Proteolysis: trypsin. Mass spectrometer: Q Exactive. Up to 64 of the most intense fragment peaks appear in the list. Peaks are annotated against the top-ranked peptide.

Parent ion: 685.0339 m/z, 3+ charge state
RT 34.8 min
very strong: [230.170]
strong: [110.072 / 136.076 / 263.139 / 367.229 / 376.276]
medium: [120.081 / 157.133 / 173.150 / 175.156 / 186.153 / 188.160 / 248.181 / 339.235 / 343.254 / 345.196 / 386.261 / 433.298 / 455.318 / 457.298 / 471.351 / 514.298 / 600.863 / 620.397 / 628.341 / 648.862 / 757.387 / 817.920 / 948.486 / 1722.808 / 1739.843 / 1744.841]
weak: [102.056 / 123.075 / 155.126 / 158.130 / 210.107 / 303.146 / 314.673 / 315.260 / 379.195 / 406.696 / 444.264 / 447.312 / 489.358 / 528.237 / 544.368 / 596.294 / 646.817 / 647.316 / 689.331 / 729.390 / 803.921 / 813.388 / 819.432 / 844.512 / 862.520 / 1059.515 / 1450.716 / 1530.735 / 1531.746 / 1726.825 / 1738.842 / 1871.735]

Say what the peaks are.
  263.139 y2
  620.397 y3
  862.520 y5
  648.862 y8++
  367.229 b1
  514.298 b2
  628.341 b3
  314.673 b3++
  757.387 b4
  379.195 b4++
  596.294 b7++
  844.512 y5-H2O
  1059.515 b6-NH3
  339.235 a1
  729.390 a4
  102.056 E immonium
  110.072 H immonium
  120.081 F immonium
  136.076 Y immonium
  230.170 cleaved tag

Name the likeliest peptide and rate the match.
(tmt)-HFNEYRDELK(tmt)PF - 0.99

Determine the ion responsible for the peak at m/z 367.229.
The annotation at m/z 367.229 is b1, which stands for the first residue (H), charge 1+.

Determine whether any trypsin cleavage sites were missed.
Cleavage did not occur after R6; the total is 1.

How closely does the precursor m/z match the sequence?
Calc. m/z 685.0351, error -1.7 ppm.